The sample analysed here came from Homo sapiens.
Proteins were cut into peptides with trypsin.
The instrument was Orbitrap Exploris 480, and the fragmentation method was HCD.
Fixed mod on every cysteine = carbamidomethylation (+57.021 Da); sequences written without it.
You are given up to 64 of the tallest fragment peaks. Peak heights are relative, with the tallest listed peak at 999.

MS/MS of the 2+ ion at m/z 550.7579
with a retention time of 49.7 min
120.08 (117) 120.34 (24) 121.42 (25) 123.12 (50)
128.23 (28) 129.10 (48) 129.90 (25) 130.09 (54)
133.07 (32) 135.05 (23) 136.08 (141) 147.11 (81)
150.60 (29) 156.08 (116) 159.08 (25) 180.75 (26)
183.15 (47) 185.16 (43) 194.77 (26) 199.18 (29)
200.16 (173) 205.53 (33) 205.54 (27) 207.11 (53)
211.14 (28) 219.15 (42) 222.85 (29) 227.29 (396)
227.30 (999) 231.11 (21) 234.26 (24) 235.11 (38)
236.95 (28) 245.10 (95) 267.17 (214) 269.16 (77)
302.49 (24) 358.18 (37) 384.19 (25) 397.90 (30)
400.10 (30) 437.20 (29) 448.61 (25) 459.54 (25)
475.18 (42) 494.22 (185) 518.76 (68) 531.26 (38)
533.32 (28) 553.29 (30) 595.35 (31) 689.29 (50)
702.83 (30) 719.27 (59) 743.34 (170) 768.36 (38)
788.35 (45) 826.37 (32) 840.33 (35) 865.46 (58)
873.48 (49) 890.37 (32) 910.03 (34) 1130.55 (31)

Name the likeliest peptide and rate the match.
IPM[Oxidation]PDFDLH
Conf.: very strong, 99%
Could also be: none

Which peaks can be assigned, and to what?
y1 (156.08) | y2 (269.16) | y3 (384.19) | y4 (531.26) | y6 (743.34) | y7 (890.37) | y8 2+ (494.22) | b2 (211.14) | b3 (358.18) | y7-CH4SO (826.37) | b7-CH4SO (768.36) | a2 (183.15) | p-CH4SO 2+ (518.76) | imm(F) (120.08)

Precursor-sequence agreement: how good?
The deviation from the calculated m/z of 550.7577 is +0.4 ppm.